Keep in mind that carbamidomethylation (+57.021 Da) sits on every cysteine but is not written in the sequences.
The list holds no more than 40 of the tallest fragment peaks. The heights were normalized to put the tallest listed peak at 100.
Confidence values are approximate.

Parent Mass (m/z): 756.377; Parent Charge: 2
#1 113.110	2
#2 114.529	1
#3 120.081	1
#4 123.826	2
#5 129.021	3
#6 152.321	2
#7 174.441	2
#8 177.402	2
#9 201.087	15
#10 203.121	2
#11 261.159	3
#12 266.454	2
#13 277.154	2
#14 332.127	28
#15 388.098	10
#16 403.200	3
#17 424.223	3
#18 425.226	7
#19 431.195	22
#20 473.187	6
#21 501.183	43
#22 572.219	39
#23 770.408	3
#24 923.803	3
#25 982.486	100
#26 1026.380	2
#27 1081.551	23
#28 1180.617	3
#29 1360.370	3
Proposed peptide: AEMVVPDFSELFK
Reliability: 0.90
Modifications: none | Monoisotopic mass: 1510.7378 Da | Neutral mass: 1510.739 Da
Assignments: Imm-F (120.081), b2 (201.087), internal LF (261.159), y2-NH3 (277.154), b3 (332.127), a4 (403.200), b4 (431.195), y6 (770.408), y8 (982.486), y9 (1081.551), y10 (1180.617)

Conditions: organism=Homo sapiens. Conditions of this sample: strain: Jurkat T cells with Raji B cells; material: cell lysate; extract: Strep-Tactin affinity purification of PD-1 complexes. The proteins underwent trypsin digestion. The instrument was Orbitrap Fusion Lumos. These are deconvoluted peaks, so an ion of higher charge, the precursor included, can appear at its 1+ m/z.